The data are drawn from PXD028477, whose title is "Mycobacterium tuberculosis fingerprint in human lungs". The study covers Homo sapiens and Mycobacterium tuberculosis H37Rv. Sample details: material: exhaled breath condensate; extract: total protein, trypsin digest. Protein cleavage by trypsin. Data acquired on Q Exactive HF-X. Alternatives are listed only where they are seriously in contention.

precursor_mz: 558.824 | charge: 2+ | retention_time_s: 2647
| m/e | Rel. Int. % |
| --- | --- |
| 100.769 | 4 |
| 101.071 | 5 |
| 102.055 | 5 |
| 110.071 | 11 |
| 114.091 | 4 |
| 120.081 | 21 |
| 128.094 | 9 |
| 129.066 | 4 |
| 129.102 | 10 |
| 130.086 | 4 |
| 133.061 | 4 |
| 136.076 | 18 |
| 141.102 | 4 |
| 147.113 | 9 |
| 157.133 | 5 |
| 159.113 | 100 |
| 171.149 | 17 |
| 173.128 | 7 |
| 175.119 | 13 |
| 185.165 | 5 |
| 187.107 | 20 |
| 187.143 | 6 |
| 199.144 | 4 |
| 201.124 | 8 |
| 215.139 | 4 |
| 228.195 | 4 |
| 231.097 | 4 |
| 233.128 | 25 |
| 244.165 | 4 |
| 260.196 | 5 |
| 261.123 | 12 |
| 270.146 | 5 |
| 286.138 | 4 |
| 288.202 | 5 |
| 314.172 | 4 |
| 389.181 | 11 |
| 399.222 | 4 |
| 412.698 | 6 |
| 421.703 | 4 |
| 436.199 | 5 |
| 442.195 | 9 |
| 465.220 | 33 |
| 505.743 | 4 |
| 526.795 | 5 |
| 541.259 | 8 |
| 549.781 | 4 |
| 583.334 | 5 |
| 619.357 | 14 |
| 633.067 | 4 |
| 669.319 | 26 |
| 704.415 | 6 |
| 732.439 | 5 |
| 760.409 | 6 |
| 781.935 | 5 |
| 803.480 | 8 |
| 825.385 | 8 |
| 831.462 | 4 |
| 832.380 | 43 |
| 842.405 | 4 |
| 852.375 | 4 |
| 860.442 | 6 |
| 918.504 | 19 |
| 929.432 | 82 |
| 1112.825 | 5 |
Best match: VVDALYAPLR, 90%
Mods: none
Elemental formula: C52H85N13O14
Monoisotopic mass: 1115.6339 Da
Matched intensity: 15%
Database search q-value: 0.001
Protein match: Conserved protein (Rv3091, I6YB49)
Taxon: Mycobacterium tuberculosis
Precursor neutral mass: 1115.633 Da
Fragment annotation: 136.076 (immonium Y), 171.149 (a2), 175.119 (y1), 199.144 (b2), 288.202 (y2), 314.172 (b3), 619.357 (y5), 732.439 (y6), 803.480 (y7), 918.504 (y8)